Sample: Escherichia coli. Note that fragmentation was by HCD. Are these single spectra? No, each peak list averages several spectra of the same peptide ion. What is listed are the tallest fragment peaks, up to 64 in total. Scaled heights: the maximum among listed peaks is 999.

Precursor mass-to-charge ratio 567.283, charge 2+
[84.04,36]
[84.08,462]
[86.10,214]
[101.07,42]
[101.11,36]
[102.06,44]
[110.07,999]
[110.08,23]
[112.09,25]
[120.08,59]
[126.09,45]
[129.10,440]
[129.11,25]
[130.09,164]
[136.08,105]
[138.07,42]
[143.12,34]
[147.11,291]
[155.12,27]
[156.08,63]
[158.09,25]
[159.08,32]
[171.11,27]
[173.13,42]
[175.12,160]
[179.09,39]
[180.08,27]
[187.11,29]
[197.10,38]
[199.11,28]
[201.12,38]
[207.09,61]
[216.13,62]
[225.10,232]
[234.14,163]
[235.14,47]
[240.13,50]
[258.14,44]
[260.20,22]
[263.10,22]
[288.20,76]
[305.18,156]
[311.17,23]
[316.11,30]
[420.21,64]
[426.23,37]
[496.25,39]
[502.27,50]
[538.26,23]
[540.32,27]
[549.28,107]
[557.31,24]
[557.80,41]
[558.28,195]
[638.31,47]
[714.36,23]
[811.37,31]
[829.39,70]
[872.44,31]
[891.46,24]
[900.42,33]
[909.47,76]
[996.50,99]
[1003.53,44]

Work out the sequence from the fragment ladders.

Precursor neutral mass is 1132.551 Da (m/z 567.283, charge state 2+).

y ladder, read from the C-terminal end, beginning with water plus a proton (19.018):
y1 147.11: +128.09 = K
y2 234.14: +87.03 = S
y3 305.18: +71.04 = A
y4 420.21: +115.03 = D
y6 638.31: +218.10 = perhaps A + F (order unknown)
y? 909.47: +271.16 = an open gap
y? 996.50: +87.03 = S
Difference between MH+ and the last y ion: 137.06 = H

b-ion ladder, read starting at the N-terminus, from a single proton (1.007):
b2 225.10: +224.09 = perhaps H + S (order unknown)
b? 496.25: +271.15 = an open gap
b? 714.36: +218.11 = perhaps A + F (order unknown)
b? 829.39: +115.03 = D
b? 900.42: +71.03 = A
Gap between the last b ion and the whole peptide (MH+, less water): 215.13 = perhaps K + S (order unknown)

Sequence with mass gaps: HS<gap 271.15><gap 218.11>DASK.

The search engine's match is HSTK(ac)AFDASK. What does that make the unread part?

The gap of 271.15 is TK(ac), calculated 271.153.
The gap of 218.11 is AF, calculated 218.106.
Its calculated mass is 1132.551 Da, and the precursor gives 1132.551.

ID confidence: confident, 99%
Labelled peaks: immonium K-NH3 84.08 | immonium K 101.11 | immonium H 110.07 | immonium F 120.08 | immonium K(ac)-NH3 126.09 | y1-H2O 129.10 | y1-NH3 130.09 | immonium K(ac) 143.12 | y1 147.11 | internal-AS 159.08 | a2 197.10 | b2-H2O 207.09 | y2-H2O 216.13 | b2 225.10 | y2 234.14 | y2 M+1 235.14 | internal-FD 263.10 | y3 305.18 | y4 420.21 | b4 496.25 | b5-H2O 549.28 | precursor-H2O^2+ 558.28 | y6 638.31 | b6 714.36 | b7-H2O 811.37 | b7 829.39 | a8 872.44 | y8-H2O 891.46 | b8 900.42 | y8 909.47 | y9 996.50